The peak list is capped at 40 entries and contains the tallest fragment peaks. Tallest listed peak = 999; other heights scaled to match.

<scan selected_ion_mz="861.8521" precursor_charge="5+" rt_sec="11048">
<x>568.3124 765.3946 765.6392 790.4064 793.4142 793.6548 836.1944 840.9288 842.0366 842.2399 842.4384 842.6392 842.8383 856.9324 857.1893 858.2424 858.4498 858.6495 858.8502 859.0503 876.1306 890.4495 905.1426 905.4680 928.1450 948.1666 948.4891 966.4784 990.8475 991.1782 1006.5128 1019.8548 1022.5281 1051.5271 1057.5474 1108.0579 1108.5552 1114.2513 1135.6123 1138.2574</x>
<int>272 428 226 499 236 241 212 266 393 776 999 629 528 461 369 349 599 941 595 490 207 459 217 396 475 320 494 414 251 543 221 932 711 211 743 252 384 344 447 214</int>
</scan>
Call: VPAQQLQEAGILSQEELQRLAQGHTTVAELTQREDVYR (60%)
Precursor neutral mass: 4304.224 Da
Assignments: 842.4384 -> y37^5 13C2 | 858.6495 -> parent-NH3^5 13C | 1019.8548 -> y26+++ | 842.2399 -> y37^5 13C | 1057.5474 -> y27+++ | 1022.5281 -> b10+ | 842.6392 -> y37^5 13C3 | 858.4498 -> parent-NH3^5 | 858.8502 -> parent-NH3^5 13C2 | 991.1782 -> y25+++ 13C | 790.4064 -> y13++ | 948.4891 -> b9-NH3+ | 859.0503 -> parent-NH3^5 13C3 | 1135.6123 -> b11+ | 842.0366 -> y37^5 | 858.2424 -> parent-H2O^5 | 1114.2513 -> b31+++ | 948.1666 -> y24+++ | 840.9288 -> y14++ | 990.8475 -> y25+++ | 905.1426 -> y23+++

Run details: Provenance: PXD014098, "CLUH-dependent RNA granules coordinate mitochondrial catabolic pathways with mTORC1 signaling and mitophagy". The sample derives from Mus musculus. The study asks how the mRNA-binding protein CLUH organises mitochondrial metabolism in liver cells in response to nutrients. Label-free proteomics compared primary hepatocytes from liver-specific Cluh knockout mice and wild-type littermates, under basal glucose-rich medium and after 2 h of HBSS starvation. Sample conditions: material: primary hepatocytes; genotype: liver-specific Cluh knockout. Digestion of the proteins employed trypsin. Peptides were fragmented with HCD and the spectra were recorded on Q Exactive.